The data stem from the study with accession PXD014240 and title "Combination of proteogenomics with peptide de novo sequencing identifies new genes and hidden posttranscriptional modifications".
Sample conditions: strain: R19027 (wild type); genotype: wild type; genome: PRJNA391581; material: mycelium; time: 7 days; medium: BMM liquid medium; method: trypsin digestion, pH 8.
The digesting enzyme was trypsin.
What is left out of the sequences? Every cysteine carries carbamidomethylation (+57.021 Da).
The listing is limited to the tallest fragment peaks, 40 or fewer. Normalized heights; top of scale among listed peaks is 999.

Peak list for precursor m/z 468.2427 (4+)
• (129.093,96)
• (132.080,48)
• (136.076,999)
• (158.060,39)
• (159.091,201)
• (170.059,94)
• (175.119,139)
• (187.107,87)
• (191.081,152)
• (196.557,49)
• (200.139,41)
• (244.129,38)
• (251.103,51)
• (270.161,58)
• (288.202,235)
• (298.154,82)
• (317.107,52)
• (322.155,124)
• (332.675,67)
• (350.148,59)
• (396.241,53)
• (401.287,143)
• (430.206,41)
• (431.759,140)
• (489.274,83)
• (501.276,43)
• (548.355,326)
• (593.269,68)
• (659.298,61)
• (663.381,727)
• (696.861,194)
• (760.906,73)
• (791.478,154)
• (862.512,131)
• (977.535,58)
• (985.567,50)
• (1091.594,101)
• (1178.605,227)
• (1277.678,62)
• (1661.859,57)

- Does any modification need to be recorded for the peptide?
  Nope.

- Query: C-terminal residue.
  Residue: arginine (R).

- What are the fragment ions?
  136.076 Imm-Y; 159.091 Imm-W; 175.119 y1; 187.107 internal-VS; 200.139 internal-AK; 244.129 internal-KD; 288.202 y2; 317.107 internal-SND; 322.155 a2; 350.148 b2; 396.241 y6++; 401.287 y3; 430.206 internal-WKD; 431.759 y7++; 489.274 y8++; 548.355 y4; 593.269 b4; 663.381 y5; 696.861 y12++; 760.906 y13++; 791.478 y6; 862.512 y7; 977.535 y8; 1091.594 y9; 1178.605 y10; 1277.678 y11

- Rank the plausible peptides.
  1) YWKDVSNDAKDFILR [0.99]

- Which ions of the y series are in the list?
  y1, y2, y3, y4, y5, y6, y7, y8, y9, y10, y11, y12 and y13.

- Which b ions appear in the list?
  b2 and b4.

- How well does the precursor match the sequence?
  The computed m/z is 468.2428; the error is therefore -0.2 ppm.

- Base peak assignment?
  The ion Imm-Y gives the peak at m/z 136.076; it corresponds to the immonium ion of tyrosine.